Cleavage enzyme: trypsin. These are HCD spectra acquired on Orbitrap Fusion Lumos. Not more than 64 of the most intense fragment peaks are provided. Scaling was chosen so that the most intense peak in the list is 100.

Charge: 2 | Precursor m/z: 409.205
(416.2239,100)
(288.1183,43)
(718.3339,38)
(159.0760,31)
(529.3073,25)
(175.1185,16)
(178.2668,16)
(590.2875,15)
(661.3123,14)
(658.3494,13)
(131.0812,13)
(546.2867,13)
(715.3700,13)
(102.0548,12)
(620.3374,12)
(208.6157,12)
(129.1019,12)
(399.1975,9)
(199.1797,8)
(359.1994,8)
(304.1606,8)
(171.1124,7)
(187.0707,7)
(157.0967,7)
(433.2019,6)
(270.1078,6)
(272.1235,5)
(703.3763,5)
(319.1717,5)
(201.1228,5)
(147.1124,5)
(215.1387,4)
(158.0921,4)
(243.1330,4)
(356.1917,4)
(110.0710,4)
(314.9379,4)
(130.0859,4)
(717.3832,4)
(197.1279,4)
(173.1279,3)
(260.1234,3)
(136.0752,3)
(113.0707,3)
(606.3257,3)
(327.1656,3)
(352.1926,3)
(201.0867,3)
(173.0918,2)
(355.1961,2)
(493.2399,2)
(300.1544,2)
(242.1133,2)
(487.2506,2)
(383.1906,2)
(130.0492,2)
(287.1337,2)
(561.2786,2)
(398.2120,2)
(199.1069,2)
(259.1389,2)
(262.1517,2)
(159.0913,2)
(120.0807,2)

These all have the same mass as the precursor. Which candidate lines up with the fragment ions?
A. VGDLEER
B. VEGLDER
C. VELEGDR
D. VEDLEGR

Answer A: VGDLEER.

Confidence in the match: confident
Annotation:
imm E: 102.0548
a2: 129.1019
b2: 157.0967
y1-17: 158.0921
y1: 175.1185
b3: 272.1235
y2-17: 287.1337
y2: 304.1606
y3: 433.2019
y4: 546.2867
y5: 661.3123
y6: 718.3339